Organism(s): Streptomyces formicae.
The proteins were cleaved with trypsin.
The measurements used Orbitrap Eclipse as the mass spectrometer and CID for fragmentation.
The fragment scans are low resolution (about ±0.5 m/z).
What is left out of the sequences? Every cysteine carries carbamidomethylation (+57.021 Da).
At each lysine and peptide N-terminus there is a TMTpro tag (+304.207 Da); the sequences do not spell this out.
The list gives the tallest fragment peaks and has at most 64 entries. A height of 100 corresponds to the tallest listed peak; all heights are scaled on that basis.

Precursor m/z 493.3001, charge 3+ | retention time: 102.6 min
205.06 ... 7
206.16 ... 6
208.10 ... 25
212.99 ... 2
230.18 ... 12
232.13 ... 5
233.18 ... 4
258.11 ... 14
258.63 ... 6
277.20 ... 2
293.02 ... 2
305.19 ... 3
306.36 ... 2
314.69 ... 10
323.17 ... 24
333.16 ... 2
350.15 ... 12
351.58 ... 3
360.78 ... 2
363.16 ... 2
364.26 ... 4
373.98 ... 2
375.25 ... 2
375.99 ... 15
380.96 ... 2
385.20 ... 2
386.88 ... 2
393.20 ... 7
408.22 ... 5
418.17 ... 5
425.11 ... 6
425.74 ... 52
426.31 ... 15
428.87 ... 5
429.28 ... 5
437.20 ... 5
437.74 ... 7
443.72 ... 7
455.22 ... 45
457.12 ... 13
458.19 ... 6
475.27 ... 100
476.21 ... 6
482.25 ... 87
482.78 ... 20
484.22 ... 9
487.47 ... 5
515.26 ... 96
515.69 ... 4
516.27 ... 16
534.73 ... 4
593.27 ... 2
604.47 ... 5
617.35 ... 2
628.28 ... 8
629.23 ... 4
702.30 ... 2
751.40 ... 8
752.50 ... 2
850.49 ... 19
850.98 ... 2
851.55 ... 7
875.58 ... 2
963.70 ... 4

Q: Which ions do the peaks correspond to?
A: 232.13 (y2+ +GR), 418.17 (y3+ +W), 515.26 (y4+ +P), 258.11 (y4++), 628.28 (y5+ +I), 314.69 (y5++), 437.74 (y7++ +FV), 604.47 (b3+ +SVL), 751.40 (b4+ +F), 850.49 (b5+ +V), 425.74 (b5++), 963.70 (b6+ +I), 482.25 (b6++), 629.23 (y5+ iso1), 752.50 (b4+ iso1)

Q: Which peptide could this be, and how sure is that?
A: SVLFVIPWGR
Assignment confidence: very strong

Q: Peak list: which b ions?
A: b3, b4, b5 and b6.

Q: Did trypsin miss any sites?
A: The peptide contains none.